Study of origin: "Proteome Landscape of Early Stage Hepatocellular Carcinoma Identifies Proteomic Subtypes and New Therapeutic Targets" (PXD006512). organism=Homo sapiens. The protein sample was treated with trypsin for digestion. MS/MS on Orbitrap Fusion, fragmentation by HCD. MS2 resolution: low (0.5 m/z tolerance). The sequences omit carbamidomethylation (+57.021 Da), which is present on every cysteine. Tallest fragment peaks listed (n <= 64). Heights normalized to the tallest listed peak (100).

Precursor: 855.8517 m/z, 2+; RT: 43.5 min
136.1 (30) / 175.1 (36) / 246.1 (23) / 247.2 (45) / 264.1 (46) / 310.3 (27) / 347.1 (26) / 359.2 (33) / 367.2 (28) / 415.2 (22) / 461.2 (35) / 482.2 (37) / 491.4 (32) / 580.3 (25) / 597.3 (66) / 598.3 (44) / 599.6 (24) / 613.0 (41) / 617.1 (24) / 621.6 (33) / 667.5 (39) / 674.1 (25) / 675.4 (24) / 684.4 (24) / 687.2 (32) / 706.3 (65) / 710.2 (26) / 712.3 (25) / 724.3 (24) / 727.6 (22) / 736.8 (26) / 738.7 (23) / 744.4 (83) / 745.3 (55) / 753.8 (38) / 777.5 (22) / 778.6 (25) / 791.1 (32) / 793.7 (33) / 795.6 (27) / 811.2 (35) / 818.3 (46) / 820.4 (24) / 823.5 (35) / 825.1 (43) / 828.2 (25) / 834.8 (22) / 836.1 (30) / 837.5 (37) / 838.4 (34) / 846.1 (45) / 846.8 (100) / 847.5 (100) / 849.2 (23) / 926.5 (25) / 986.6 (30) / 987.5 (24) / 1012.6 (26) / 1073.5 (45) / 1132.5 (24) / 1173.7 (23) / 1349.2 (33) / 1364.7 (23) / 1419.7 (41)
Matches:
- QYADCSEIFN[+0.9840]DGYK	confident
Formula: C74H103N17O28S
Error: +0.5 ppm
Bond coverage: 8 of 13
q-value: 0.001
From protein: Fibrinogen-like protein 1 (FGL1, Q08830)
Neutral mass: 1709.689 Da
Residues whose order the peaks leave open: Q1-Y2, A3-C5, E7-I8, Y13-K14
Peak assignments: immonium Y 136.1, a2 264.1, y2 310.3, y3 367.2, b4-NH3 461.2, y4 482.2, y5-NH3 580.3, y5 597.3, y12²⁺ 710.2, y6 744.4, prec-H2O²⁺ 846.8, y8 986.6, y9 1073.5, y12 1419.7